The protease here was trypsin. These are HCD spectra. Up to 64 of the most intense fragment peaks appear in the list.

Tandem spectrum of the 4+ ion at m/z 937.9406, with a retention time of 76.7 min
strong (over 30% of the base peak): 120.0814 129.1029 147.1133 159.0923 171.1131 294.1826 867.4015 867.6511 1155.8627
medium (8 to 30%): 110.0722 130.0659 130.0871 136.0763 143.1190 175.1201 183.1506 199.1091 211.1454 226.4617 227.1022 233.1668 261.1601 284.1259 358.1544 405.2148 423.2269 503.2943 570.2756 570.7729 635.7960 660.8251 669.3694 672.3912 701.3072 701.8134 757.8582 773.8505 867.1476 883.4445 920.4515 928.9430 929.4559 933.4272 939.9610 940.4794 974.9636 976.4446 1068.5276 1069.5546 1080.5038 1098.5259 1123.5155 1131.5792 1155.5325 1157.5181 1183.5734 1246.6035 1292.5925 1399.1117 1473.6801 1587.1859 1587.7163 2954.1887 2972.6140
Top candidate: LGLPEGNEIDRVEMMISSVDQDHDGQVDFVEFK
Confidence in the match: strong
Modified residues: none
Error: -1.7 ppm
Intensity explained: 62%
Backbone bonds with an ion: 14 of 32
Order not shown by the fragments: L1-G2, G6-M14, M15-I16, S17-D22, G25-Q26, V27-D28, F29-V30
Peak assignments: imm. H (110.07); imm. F (120.08); y1-H2O (129.10); y1-NH3 (130.09); a2 (143.12); y1 (147.11); b2 (171.11); internal LP-CO (183.15); internal PE-CO (199.11); internal LP (211.15); internal PE (227.10); internal PEG (284.13); y2 (294.18); y3-H2O (405.21); y3 (423.23); y11²⁺ (660.83); y5 (669.37); y13-NH3²⁺ (773.85); y30⁴⁺ (867.15); y30⁴⁺+i (867.40); y30⁴⁺+2i (867.65); y7 (883.44); parent-H2O⁴⁺ (933.43); y17²⁺ (976.44); y9 (1068.53); y28³⁺ (1080.50); y19²⁺ (1098.53); y29³⁺ (1123.52); y20-NH3²⁺ (1155.53); y30³⁺ (1155.86); y10 (1183.57)